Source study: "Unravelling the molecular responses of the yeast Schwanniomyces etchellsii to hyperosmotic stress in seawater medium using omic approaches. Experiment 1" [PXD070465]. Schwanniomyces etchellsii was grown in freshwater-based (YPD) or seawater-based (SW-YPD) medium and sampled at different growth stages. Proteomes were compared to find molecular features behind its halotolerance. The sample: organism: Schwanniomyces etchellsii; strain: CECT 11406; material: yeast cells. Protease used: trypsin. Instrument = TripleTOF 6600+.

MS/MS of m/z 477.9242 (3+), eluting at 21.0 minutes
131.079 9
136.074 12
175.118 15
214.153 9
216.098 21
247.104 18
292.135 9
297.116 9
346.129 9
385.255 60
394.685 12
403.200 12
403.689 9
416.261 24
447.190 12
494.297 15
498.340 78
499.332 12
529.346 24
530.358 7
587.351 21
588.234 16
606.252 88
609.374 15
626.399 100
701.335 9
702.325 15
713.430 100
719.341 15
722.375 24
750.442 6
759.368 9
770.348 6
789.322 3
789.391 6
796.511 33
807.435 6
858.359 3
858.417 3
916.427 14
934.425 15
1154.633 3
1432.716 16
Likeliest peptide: QYAENISQLPLR
Confidence: confident
Modified residues: none | Calculated monoisotopic mass: 1430.7518 Da | Precursor error: -0.7 ppm | Backbone bonds with an ion: 6 of 11 | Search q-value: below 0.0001 | Precursor neutral mass: 1430.751 Da | Order taken from the database: Q1-N5, P10-L11
Fragment annotation:
| m/z | ion |
|---|---|
| 136.074 | Imm-Y |
| 175.118 | y1 |
| 216.098 | int(SQ) |
| 385.255 | y3 |
| 498.340 | y4 |
| 606.252 | b5 |
| 609.374 | y5-17 |
| 626.399 | y5 |
| 713.430 | y6 |
| 719.341 | b6 |
| 934.425 | b8 |